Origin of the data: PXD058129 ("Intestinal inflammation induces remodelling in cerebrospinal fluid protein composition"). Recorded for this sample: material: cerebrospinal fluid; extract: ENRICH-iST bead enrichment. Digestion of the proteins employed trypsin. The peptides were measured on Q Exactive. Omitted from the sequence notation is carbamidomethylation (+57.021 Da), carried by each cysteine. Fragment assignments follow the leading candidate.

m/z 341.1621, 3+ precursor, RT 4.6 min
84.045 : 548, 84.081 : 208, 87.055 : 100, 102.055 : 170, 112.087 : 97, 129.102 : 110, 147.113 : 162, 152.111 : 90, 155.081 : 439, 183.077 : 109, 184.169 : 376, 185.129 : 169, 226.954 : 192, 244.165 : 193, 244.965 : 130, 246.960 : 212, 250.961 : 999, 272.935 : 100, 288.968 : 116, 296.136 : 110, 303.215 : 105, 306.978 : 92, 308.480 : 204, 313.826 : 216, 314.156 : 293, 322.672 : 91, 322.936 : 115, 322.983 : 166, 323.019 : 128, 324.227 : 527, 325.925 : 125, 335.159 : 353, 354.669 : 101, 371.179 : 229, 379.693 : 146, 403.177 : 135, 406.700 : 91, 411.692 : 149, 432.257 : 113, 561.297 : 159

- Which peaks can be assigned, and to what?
  y1 +K = 147.113; y2 +R = 303.215; y2^2 = 152.111; y3 +E = 432.257; y4 +E = 561.297; y5^2 +M(ox) = 354.669; y6^2 +N = 411.692; y1-H2O = 129.102; y5-CH4SO^2 = 322.672; y6-CH4SO^2 = 379.693; y6-NH3^2 = 403.177; b2-NH3 = 183.077; b3-H2O = 296.136; precursor-H2O^3 = 335.159; imm. E-H2O = 84.045; imm. K-NH3 = 84.081; imm. N = 87.055; imm. E = 102.055; imm. R-NH3 = 112.087

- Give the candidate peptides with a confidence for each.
  QANM(ox)EERK
Conf.: confident
Alternative assignments: -

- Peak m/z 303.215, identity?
  Identity of m/z 303.215: y2 - the last 2 residues (RK), charge 1+.

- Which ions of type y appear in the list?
  y1, y2, y3, y4, y5 and y6.

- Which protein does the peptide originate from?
  Gelsolin (Gsn, P13020), residues 347 to 354.

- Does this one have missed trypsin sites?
  Cleavage did not occur after R7; the total is 1.